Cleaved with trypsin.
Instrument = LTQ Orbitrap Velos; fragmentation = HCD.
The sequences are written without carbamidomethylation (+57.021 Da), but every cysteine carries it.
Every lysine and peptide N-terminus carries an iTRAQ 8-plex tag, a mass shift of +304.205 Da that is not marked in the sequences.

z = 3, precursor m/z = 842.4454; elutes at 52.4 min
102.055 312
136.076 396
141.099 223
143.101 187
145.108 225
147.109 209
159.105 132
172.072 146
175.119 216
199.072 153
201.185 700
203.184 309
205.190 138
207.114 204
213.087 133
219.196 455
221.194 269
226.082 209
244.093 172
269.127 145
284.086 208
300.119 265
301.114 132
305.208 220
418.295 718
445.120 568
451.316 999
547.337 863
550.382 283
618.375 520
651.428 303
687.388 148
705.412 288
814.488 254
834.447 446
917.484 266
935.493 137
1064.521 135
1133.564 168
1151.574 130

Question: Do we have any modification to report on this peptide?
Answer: None.

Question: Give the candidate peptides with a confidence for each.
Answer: LEASETESFGNEIYTVK
Estimated probability: 0.99
Other candidates: none

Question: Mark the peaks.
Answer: 451.316 y1, 547.337 b2, 418.295 b1, 618.375 b3, 834.447 b5, 136.076 immonium Y, 102.055 immonium E, 651.428 y3, 705.412 b4, 550.382 y2, 917.484 b6-H2O, 814.488 y4, 305.208 cleaved tag, 226.082 int(NE-H2O), 244.093 int(NE), 1133.564 b8-H2O, 687.388 b4-H2O, 172.072 int(GN), 935.493 b6, 1064.521 b7, 301.114 int(GNE), 1151.574 b8

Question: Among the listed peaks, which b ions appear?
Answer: b1, b2, b3, b4, b5, b6, b7 and b8.